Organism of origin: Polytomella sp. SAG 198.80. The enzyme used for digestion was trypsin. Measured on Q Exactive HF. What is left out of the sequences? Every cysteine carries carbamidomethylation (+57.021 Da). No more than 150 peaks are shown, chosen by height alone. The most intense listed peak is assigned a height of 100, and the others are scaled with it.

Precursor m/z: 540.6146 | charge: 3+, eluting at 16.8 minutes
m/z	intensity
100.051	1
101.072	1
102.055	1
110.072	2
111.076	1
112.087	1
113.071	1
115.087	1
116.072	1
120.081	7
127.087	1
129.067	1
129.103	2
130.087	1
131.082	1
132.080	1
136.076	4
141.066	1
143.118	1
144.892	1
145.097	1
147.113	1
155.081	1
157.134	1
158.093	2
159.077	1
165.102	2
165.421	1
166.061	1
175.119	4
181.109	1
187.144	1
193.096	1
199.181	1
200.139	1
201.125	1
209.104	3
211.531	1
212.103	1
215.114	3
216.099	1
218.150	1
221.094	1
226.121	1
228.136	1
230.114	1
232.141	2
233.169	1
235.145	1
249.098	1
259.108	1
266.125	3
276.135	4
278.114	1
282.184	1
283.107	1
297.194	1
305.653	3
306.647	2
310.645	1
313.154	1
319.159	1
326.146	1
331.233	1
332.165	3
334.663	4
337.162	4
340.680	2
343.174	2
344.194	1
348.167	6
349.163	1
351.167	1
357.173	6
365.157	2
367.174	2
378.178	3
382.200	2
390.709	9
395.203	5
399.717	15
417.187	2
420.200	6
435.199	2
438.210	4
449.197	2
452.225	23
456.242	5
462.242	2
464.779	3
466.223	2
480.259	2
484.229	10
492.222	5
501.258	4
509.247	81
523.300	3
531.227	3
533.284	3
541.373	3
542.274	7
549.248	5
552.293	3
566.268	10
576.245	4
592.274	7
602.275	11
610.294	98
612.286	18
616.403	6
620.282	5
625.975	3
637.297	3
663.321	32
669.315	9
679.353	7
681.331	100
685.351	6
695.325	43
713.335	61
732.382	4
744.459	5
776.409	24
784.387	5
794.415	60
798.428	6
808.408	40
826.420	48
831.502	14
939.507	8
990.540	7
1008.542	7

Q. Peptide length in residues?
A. It has 15 residues.

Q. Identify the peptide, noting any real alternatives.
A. FQAHQTILATGGYGR, very high

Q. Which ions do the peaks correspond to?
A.
ion	m/z
y(1) +R	175.119
y(2) +G	232.141
y(3) +Y	395.203
y(4) +G	452.225
y(5) +G	509.247
y(6) +T	610.294
y(6)^2+	305.653
y(7) +A	681.331
y(8) +L	794.415
y(10) +TI	1008.542
b(2) +FQ	276.135
b(4) +AH	484.229
b(5) +Q	612.286
b(5)^2+	306.647
b(6) +T	713.335
b(6)^2+	357.173
b(7) +I	826.420
b(8) +L	939.507
y(1)-NH3	158.093
y(2)-NH3	215.114
y(3)-NH3	378.178
y(4)-NH3	435.199
y(5)-NH3	492.222
y(7)-H2O	663.321
y(7)-H2O^2+	332.165
y(8)-H2O	776.409
y(10)-H2O	990.540
b(2)-NH3	259.108
b(4)-H2O	466.223
b(6)-H2O	695.325
b(6)-H2O^2+	348.167
b(7)-H2O	808.408
a(7)	798.428
int. TG-CO	131.082
int. TG-H2O	141.066
int. TG	159.077
int. AH-CO	181.109
int. GY-CO	193.096
int. AH	209.104
int. QT-H2O	212.103
int. TGG	216.099
int. GY	221.094
int. QT	230.114
int. HQ	266.125
int. GGY	278.114
int. QAH	337.162
int. HQT-H2O	349.163
int. HQT	367.174
int. AHQT	438.210
int. HQTI	480.259
imm Q	101.072
imm H	110.072
imm R-NH3	112.087
imm F	120.081
imm Y	136.076
imm H isotope	111.076

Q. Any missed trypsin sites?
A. Missed cleavages: none.